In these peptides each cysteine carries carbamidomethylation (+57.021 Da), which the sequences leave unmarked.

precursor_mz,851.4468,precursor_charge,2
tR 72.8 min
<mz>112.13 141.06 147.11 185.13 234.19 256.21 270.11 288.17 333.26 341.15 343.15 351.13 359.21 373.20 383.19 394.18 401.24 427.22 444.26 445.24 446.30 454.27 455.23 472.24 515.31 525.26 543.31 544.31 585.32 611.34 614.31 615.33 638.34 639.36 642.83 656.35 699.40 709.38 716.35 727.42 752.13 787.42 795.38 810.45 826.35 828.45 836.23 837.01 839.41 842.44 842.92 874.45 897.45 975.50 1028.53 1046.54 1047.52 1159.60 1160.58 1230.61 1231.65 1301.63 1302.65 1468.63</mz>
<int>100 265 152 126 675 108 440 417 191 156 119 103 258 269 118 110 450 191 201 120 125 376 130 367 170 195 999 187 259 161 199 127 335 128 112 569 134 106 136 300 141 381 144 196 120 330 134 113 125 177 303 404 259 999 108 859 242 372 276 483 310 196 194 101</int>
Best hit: ASEIAALATSPDELVSK (probable)
Modifications: none; Matched intensity: 43%; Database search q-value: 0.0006; Taxon: Haloferax mediterranei; Order not fixed by the main ion series: A1-A5, P11-E13, L14-K17
Explained peaks: y4 446.30, y7 787.42, y8 874.45, y9 975.50, y10 1046.54, y11 1159.60, b5 472.24, b7 656.35, b9 828.45, y10-H2O 1028.53, y13-NH3^2 642.83, b2-H2O 141.06, b3-H2O 270.11, b4-H2O 383.19, b6-H2O 525.26, b7-H2O 638.34, b8-H2O 709.38, b9-H2O 810.45, b10-H2O 897.45, precursor-H2O^2 842.44, precursor-NH3^2 842.92, internal IA 185.13

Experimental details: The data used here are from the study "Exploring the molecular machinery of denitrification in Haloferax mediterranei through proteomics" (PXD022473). Origin (species): Haloferax mediterranei ATCC 33500. Sample details: strain: R-4 (ATCC 33500); material: membrane fraction (detergent micelles); genotype: wild type; treatment: anaerobic with 50 mM nitrate (denitrifying); time: 6 days anaerobic incubation; medium: 20% salt water with 0.5% yeast extract; extract: Triton X-100 solubilised membrane proteins; method: reversed-phase peptide LC, positive ESI QTOF, Auto MS/MS. The proteins were cleaved with trypsin. MS/MS fragmentation: CID.